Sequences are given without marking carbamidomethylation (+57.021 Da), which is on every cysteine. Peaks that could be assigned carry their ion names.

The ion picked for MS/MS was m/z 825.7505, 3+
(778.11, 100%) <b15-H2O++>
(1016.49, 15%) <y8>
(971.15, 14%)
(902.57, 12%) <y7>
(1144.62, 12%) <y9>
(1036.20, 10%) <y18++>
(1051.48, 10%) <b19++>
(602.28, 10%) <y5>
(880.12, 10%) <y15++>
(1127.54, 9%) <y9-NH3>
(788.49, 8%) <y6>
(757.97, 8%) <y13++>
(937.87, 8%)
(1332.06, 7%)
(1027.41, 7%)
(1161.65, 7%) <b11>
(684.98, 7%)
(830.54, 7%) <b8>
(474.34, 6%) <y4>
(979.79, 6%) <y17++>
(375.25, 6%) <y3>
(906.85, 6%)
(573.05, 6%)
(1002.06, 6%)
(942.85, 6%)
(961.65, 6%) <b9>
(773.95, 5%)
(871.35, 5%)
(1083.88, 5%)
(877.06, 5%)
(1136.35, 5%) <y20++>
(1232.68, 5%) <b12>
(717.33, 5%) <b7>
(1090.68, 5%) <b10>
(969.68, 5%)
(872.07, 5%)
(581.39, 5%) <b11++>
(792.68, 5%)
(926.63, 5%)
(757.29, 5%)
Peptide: GFSILQAIMEAAVQNNWQVT[Formyl]AR
Reliability: very likely
Chemical formula: C109H171N31O33S
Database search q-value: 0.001
Protein: Glutamate receptor 3 (Gria3, Q9Z2W9)
Precursor neutral mass: 2474.230 Da
Order not shown by the fragments: G1-F2, S3-I4, Q6-A7, T20-R22

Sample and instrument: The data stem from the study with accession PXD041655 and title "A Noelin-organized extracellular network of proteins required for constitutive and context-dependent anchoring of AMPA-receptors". Species in the dataset: Mus musculus and Rattus norvegicus. Sample conditions: method: Orbitrap Elite, nanoLC-MS/MS, CID top-10, positive; genotype: wild type; treatment: affinity purification with anti-GluA1-4 antibody mix. The digest was prepared with trypsin. Fragmented by CID. Fragment masses are of low resolution, good to about 0.5 m/z.